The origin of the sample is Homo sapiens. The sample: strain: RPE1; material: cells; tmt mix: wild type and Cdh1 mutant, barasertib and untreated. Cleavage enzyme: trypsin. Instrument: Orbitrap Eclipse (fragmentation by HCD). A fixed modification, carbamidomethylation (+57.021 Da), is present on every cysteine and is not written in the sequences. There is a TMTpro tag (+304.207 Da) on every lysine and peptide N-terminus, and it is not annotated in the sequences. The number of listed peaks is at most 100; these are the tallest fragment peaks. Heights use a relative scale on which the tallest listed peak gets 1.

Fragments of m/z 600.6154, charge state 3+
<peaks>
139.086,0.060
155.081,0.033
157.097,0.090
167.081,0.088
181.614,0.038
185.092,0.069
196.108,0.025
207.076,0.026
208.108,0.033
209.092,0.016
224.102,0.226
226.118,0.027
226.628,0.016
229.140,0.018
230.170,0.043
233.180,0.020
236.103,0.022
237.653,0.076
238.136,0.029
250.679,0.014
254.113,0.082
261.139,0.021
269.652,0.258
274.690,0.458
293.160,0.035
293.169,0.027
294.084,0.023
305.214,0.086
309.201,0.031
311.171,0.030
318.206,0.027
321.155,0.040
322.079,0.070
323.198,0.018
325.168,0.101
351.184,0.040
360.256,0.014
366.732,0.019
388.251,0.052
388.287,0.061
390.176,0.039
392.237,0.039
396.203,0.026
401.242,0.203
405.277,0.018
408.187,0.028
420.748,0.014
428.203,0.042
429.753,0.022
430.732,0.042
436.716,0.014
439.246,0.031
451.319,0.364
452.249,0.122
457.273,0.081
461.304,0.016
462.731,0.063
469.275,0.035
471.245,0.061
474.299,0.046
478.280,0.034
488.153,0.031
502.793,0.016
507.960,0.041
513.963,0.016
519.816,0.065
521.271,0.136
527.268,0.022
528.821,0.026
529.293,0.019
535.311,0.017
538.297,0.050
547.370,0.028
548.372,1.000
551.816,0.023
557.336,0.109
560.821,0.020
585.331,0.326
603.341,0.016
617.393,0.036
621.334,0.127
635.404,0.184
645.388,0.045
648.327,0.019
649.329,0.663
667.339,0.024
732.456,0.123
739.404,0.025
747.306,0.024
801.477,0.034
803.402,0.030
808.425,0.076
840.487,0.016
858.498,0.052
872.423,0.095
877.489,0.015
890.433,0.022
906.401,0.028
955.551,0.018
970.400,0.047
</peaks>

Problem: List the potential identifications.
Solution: {"M[Oxidation]S[Phospho]QPGS[Phospho]PSPK": 0.99}

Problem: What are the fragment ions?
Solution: 548.372 y2 | 649.329 b3-H3PO4 | 274.690 y2++ | 451.319 y1 | 401.242 y5-H3PO4++ | 635.404 y3 | 521.271 b2-H3PO4 | 732.456 y4 | 452.249 b1 | 157.097 int(PS-CO) | 167.081 int(PS-H2O) | 305.214 cleaved tag | 322.079 int(PGS[Phospho]) | 185.092 int(PS) | 858.498 y6-H3PO4 | 970.400 b6-H3PO4 | 617.393 y3-H2O | 801.477 y5-H3PO4 | 478.280 y7-H3PO4++ | 155.081 int(PG) | 309.201 y3-H2O++ | 803.402 b5-H3PO4 | 318.206 y3++ | 226.118 int(QP) | 747.306 b3 | 527.268 y7++ | 429.753 y6-H3PO4++ | 366.732 y4++ | 955.551 y7-H3PO4

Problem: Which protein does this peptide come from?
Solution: Chromodomain-helicase-DNA-binding protein 4 (CHD4, Q14839), residues 1530 to 1539.

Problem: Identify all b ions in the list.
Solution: b1 and b3.